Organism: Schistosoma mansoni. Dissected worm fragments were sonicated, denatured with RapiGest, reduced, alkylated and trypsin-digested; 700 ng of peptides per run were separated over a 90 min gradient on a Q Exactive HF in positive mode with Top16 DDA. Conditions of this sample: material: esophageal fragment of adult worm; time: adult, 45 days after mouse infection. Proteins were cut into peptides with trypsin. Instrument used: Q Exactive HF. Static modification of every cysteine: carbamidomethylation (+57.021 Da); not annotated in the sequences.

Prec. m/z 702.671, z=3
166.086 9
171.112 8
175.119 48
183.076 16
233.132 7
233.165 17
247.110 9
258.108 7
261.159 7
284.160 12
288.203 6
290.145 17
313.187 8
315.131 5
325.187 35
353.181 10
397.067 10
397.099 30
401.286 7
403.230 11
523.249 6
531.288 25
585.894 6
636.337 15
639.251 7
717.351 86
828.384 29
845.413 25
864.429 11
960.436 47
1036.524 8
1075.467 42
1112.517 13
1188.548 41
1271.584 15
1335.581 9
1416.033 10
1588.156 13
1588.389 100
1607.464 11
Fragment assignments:
m/z 175.12: y1
m/z 290.15: y2
m/z 403.23: y3
m/z 531.29: y4
m/z 717.35: y6
m/z 845.41: y7
m/z 960.44: y8
m/z 1075.47: y9
m/z 1188.55: y10
m/z 1335.58: y11
m/z 258.11: b3
m/z 828.38: y7-NH3
m/z 1271.58: y11-CH4SO
m/z 183.08: b2-H2O
m/z 353.18: b4-H2O
m/z 171.11: int. GI
m/z 247.11: int. VM(ox)
m/z 315.13: int. QGE
Call: EAGISTLVM(ox)LDDQGEQLDR
Estimated confidence: 99%
Alternatives: none found
Modified residues: oxidation on M9; Chemical formula: C86H144N24O35S; Share of listed intensity explained: 57%; Bonds covered: 11 of 18; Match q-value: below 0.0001; Order not fixed by the main ion series: E1-G3, I4-V8, G14-E15